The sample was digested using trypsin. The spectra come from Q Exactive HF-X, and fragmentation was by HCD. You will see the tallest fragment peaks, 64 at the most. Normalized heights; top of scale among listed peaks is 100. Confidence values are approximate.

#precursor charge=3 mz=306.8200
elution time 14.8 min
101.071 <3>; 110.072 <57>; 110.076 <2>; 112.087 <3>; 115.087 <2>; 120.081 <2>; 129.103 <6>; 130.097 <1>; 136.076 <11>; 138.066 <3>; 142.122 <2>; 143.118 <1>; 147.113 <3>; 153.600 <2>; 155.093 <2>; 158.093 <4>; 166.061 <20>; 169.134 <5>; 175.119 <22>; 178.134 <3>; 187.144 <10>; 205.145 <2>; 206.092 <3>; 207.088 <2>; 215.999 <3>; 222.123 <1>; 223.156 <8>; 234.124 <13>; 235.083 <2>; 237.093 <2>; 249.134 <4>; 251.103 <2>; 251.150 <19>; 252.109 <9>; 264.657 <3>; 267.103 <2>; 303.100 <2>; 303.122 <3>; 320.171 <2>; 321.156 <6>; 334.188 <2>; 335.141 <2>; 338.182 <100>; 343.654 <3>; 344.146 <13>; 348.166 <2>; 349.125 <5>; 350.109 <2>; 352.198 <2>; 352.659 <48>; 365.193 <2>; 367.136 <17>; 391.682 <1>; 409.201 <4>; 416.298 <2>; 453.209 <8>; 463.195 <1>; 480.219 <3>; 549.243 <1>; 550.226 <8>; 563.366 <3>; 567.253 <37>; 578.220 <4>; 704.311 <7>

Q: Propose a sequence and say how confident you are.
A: TIHNDYR
Match confidence: 0.99

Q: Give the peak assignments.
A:
y1 +R	175.119
y2 +Y	338.182
y3 +D	453.209
y4 +N	567.253
y5 +H	704.311
y5²⁺	352.659
y6²⁺ +I	409.201
b3 +TIH	352.198
y1-NH3	158.093
y2-H2O	320.171
y2-NH3	321.156
y4-H2O	549.243
y4-NH3	550.226
y5-H2O²⁺	343.654
y5-NH3²⁺	344.146
b3-H2O	334.188
a2	187.144
internal IH-CO	223.156
internal IH	251.150
internal HN	252.109
internal IHN	365.193
internal HND	367.136
internal IHND	480.219
immonium H	110.072
immonium R-NH3	112.087
immonium Y	136.076

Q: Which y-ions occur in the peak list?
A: y1, y2, y3, y4, y5 and y6.